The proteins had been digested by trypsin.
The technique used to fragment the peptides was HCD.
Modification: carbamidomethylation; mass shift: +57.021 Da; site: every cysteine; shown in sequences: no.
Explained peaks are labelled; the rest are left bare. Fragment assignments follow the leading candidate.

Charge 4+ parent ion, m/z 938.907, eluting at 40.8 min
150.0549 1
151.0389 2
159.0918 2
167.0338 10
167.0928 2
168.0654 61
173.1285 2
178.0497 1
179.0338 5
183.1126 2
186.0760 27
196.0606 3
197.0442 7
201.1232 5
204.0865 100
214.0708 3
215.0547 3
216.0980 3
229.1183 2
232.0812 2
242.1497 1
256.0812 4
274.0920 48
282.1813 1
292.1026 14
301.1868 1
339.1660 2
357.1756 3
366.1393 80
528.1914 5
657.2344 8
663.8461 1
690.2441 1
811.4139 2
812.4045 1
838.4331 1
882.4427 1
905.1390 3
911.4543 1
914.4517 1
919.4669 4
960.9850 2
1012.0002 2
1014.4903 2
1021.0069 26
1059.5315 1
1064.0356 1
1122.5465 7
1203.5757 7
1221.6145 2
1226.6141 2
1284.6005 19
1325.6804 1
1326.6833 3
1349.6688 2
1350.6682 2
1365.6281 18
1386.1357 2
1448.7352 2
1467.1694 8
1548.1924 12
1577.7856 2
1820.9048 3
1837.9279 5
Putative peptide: no peptide assigned